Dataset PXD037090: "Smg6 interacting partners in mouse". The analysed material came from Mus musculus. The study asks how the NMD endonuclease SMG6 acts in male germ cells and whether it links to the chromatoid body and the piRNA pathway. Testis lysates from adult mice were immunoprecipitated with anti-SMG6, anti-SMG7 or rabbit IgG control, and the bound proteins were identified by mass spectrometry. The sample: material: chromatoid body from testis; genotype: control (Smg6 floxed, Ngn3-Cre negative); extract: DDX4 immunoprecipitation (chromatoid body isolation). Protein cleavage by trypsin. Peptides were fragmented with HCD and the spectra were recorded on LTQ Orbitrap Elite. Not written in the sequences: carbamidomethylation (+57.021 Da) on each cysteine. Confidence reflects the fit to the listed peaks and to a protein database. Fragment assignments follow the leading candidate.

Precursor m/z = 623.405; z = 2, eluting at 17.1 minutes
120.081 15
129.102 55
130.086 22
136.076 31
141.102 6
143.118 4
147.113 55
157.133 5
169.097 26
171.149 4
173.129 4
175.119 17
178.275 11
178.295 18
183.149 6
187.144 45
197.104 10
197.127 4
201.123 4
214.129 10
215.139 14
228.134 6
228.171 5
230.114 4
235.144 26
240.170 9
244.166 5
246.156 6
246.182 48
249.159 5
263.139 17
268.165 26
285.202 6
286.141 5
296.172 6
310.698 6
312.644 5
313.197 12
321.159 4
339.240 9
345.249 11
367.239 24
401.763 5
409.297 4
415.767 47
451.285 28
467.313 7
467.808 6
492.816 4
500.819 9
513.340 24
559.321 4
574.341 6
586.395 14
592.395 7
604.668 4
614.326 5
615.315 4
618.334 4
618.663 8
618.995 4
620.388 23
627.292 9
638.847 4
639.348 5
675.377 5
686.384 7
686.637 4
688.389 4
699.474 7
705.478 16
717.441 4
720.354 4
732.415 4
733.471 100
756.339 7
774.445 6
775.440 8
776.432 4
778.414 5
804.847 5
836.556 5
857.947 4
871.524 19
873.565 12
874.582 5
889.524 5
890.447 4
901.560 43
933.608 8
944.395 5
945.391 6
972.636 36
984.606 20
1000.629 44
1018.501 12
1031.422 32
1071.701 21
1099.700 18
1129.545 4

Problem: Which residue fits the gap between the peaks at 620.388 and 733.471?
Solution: The gap equals 113.083 and corresponds to leucine or isoleucine (L/I), which has a residue mass of 113.084.

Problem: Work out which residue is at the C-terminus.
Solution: Lysine, i.e. K.

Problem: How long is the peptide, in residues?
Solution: Residue count: 12.

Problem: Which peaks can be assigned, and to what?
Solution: 129.102: y1-H2O; 130.086: y1-NH3; 141.102: PA-CO internal; 147.113: y1; 169.097: PA internal; 197.104: b2-NH3; 197.127: VP internal; 214.129: b2; 228.171: y2-H2O; 246.182: y2; 268.165: PAV internal; 285.202: a3; 296.172: b3-NH3; 310.698: b6++; 313.197: b3; 345.249: y3; 367.239: b7++; 415.767: b8++; 451.285: b9++; 467.313: y9++; 500.819: b10++; 513.340: y5; 592.395: a6; 620.388: b6; 705.478: a7; 733.471: b7; 836.556: y8; 873.565: a9; 901.560: b9; 933.608: y9; 972.636: a10; 1000.629: b10; 1071.701: a11; 1099.700: b11

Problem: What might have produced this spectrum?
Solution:
- GRVPPILPAVVK [0.99]

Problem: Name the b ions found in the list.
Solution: b2, b3, b6, b7, b8, b9, b10 and b11.

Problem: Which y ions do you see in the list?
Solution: y1, y2, y3, y5, y8 and y9.

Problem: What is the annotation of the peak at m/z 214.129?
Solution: m/z 214.129 is identified as b2, representing the first 2 residues (GR), charge 1+.